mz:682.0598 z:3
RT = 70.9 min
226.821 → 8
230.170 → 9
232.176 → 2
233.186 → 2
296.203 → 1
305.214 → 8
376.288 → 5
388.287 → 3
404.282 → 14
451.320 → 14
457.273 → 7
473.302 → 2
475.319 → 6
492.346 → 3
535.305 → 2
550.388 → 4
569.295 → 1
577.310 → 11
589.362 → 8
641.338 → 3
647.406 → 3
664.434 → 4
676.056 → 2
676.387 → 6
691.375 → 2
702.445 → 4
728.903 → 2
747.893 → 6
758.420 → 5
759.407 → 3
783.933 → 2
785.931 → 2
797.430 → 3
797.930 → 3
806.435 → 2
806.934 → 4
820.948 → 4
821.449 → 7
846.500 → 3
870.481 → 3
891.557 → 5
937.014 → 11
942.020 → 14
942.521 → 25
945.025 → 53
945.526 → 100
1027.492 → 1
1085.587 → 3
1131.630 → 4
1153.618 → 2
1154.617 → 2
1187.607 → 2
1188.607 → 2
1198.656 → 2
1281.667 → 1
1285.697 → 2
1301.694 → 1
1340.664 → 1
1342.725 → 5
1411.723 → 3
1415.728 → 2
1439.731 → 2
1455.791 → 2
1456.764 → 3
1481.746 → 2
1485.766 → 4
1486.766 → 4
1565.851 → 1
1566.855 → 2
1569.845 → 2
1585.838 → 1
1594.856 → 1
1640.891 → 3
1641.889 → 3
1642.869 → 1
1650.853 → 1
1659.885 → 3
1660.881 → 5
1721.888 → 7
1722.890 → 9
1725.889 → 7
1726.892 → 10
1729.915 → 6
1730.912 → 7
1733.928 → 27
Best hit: (+304.21)-VANLGSLGDQVNVK(+304.21), carrying a sodium ion in place of a proton (+21.982 Da) at an undetermined site 90%
Neutral mass: 2043.158 Da
Explained peaks: y1 at 451.320, b1 at 404.282, b3 at 589.362, whole tag at 305.214, y13(2+) 13C at 821.449, p-NH3(3+) at 676.387, b2 at 475.319, a1 at 376.288, y5 at 891.557, y10 at 1342.725, y13(2+) at 820.948, y2 at 550.388, y3 at 664.434, b4 at 702.445, y13 13C at 1641.889, y3-NH3 at 647.406, b6 at 846.500, y13 at 1640.891, y7 at 1085.587, p-H2O(3+) at 676.056, b9 13C at 1154.617, b9 at 1153.618, y12 at 1569.845, y9 at 1285.697, b10 at 1281.667

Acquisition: The proteins had been digested by trypsin. The experiment used Orbitrap Fusion Lumos as its mass spectrometer.